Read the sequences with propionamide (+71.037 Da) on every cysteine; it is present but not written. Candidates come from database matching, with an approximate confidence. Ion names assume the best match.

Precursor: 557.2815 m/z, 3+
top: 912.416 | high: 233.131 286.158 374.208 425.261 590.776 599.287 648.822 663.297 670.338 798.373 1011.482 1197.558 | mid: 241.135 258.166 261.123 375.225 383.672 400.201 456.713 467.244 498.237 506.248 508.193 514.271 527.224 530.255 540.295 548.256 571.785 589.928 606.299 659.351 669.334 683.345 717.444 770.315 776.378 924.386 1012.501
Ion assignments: 233.131 is a2, 261.123 is b2, 286.158 is int(VW), 374.208 is b3, 400.201 is int(WVN), 425.261 is y3, 456.713 is y7 2+, 506.248 is y8 2+, 540.295 is y4, 590.776 is y9-NH3 2+, 599.287 is y9 2+, 648.822 is y10 2+, 659.351 is b5, 669.334 is y5, 798.373 is y6, 912.416 is y7, 1011.482 is y8, 1197.558 is y9
Proposed peptide: [Delta:H(2)C(2)]-SFLVWVNEEDHLR (fairly high)
PTMs: an acetaldehyde adduct on the N-terminus
Error: -2.0 ppm
Explained intensity: 68%
Source protein: Creatine kinase M-type (CKM, P06732)
Residues: 224-236
Taxon: Homo sapiens
Stretches of unproven order: S1-F2, H11-R13

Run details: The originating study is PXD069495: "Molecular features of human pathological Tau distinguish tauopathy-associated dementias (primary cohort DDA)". Organism: Homo sapiens. Sample details: material: cerebral cortex; clinical group: chronic traumatic encephalopathy; extract: sarkosyl-insoluble fraction. Digest: trypsin. The instrument in this experiment was timsTOF Pro.